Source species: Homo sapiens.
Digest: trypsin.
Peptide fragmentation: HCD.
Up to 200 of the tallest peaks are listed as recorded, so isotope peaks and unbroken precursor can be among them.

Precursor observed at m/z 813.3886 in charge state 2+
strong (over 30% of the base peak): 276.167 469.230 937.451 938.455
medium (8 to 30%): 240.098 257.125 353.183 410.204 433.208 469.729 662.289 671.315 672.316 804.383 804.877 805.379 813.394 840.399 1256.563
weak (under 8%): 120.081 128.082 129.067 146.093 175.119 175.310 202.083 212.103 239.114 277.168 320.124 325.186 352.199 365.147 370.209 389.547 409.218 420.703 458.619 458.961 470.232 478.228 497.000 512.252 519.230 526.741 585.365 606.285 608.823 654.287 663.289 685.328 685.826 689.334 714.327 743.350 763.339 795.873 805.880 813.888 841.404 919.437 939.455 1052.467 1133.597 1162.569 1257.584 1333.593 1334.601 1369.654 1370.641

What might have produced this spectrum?
QQLGFDPPHQSDTR
Match probability: 0.99

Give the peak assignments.
- y8, 937.451
- y8 M+1, 938.455
- y8(2+), 469.230
- y2, 276.167
- b6-18, 671.315
- prec-17(2+), 804.877
- prec-17(2+) M+1, 805.379
- b2, 257.125
- int(PPHQSD), 662.289
- y8(2+) M+1, 469.729
- b4-17, 410.204
- b3-17, 353.183
- prec-18(2+), 804.383
- prec(2+), 813.394
- b6-18 M+1, 672.316
- y11, 1256.563
- y7, 840.399
- int(LGFD), 433.208
- b2-17, 240.098
- b2-18, 239.114
- y8 M+2, 939.455
- b3, 370.209
- prec-17(2+) M+2, 805.880
- y9, 1052.467
- y5, 606.285
- y4, 478.228
- y8-18, 919.437
- y12, 1369.654
- b6, 689.334
- y2 M+1, 277.168
- b12-17, 1333.593
- b3-18, 352.199
- b4-18, 409.218
- y7 M+1, 841.404
- y12(2+), 685.328
- b12-17 M+1, 1334.601
- int(PPHQSD) M+1, 663.289
- y12(2+) M+1, 685.826
- y8(2+) M+2, 470.232
- y6, 743.350
- int(GFD), 320.124
- y7(2+), 420.703
- y9(2+), 526.741
- y1, 175.119
- Imm-F, 120.081

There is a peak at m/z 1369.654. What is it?
The signal at m/z 1369.654 is annotated y12: the last 12 residues (LGFDPPHQSDTR), charge 1+.